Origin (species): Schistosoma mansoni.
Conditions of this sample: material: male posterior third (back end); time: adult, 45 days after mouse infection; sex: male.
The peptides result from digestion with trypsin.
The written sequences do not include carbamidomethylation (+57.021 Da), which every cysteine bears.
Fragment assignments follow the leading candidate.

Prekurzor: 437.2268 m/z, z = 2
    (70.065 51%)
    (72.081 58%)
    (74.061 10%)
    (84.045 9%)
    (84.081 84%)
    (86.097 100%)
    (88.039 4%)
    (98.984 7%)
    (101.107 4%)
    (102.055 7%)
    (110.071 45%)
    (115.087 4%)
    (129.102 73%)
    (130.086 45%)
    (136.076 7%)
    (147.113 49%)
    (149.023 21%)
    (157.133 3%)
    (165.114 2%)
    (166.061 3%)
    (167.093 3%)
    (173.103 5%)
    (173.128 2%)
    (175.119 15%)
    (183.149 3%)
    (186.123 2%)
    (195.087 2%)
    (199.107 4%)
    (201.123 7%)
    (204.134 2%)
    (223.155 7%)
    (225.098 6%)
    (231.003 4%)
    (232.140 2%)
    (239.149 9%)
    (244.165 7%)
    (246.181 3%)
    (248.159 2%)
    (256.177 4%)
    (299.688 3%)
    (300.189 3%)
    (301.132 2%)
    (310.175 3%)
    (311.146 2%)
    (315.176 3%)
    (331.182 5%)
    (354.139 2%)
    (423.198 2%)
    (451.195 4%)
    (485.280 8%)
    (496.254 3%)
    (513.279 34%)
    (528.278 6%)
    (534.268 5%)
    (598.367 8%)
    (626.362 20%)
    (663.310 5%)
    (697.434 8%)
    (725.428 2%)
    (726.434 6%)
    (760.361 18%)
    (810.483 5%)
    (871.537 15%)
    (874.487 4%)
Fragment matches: y1 (147.11); y2 (310.18); y4 (534.27); y5 (663.31); y6 (760.36); y1-H2O (129.10); y1-NH3 (130.09); a2 (183.15); int ESH (354.14); int PESH (451.20); imm(P) (70.07); imm(E-H2O) (84.05); imm(K-NH3) (84.08); imm(L/I) (86.10); imm(K) (101.11); imm(E) (102.06); imm(H) (110.07); imm(Y) (136.08)
Suggested sequence: LPESHYK
ID confidence: 95%
Runners-up: -
Modified residues: none
Molecular formula: C40H60N10O12
Calculated mass: 872.4392 Da
Protein: Doublecortin domain-containing protein (A0A3Q0KS32)
Position in protein: 121-127
Residues whose order the peaks leave open: S4-H5